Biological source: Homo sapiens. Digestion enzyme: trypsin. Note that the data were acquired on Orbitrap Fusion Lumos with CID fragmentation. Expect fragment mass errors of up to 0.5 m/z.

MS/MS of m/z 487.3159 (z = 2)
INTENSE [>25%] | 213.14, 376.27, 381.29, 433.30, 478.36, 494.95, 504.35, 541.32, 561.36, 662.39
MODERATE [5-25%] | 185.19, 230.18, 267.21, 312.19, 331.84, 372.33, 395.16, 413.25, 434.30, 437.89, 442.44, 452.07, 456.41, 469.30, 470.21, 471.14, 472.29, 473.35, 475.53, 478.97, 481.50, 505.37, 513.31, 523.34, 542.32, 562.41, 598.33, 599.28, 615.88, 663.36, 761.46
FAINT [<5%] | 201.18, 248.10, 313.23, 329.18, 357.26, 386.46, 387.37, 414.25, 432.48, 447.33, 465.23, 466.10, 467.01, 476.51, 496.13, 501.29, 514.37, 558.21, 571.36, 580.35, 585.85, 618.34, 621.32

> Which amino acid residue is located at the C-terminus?
Lysine, i.e. K.

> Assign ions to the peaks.
185.19 a2 | 213.14 b2 | 312.19 b3 | 331.84 y5^2 | 376.27 y1 | 381.29 y6^2 | 395.16 b4-H2O | 413.25 b4 | 414.25 b4 M+1 | 433.30 y2 | 434.30 y2 M+1 | 470.21 b5 | 471.14 b5 M+1 | 478.36 parent-H2O^2 | 504.35 y3 | 505.37 y3 M+1 | 513.31 a6 | 523.34 b6-H2O | 541.32 b6 | 542.32 b6 M+1 | 561.36 y4 | 562.41 y4 M+1 | 580.35 b7-H2O | 598.33 b7 | 662.39 y5 | 663.36 y5 M+1 | 761.46 y6

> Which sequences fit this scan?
{"VLVTGAGK[TMT6plex]": "firm, 99%"}

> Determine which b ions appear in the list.
b2, b3, b4, b5, b6 and b7.

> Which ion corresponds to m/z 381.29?
m/z 381.29: y6^2, the last 6 residues (VTGAGK), charge 2+.

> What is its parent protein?
L-xylulose reductase (DCXR, Q7Z4W1), residues 10 to 17.